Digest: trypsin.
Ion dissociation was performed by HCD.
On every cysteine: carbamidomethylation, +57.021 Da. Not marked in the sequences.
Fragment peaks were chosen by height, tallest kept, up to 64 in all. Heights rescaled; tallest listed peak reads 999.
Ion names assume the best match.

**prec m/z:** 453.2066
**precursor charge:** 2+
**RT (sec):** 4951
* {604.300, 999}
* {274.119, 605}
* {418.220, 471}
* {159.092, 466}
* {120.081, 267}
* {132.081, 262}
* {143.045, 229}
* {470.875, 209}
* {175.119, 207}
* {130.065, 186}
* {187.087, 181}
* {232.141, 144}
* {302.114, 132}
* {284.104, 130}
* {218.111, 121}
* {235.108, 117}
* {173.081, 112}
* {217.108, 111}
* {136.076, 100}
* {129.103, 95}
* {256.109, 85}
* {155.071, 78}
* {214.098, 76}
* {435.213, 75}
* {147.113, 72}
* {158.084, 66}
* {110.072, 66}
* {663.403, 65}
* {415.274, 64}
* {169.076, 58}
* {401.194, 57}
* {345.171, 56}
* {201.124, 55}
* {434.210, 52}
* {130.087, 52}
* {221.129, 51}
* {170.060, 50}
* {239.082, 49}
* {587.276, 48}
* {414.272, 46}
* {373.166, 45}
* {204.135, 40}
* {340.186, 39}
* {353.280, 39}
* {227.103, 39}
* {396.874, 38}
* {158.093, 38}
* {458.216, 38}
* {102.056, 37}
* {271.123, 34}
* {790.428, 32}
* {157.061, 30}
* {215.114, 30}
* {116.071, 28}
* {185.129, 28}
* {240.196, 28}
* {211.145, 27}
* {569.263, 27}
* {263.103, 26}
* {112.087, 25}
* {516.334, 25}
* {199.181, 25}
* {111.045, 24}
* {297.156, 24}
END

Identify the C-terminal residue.
Arginine, written R.

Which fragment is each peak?
R-NH3 immonium (112.087); y1-NH3 (158.093); W immonium (159.092); y1 (175.119); y2-NH3 (215.114); y2 (232.141); a2 (274.119); b2-H2O (284.104); b2 (302.114); internal WW-CO (345.171); internal WW (373.166); y3-NH3 (401.194); y3 (418.220); y4-NH3 (587.276); y4 (604.300)

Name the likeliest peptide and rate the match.
* DWWWGR (prob. 0.95)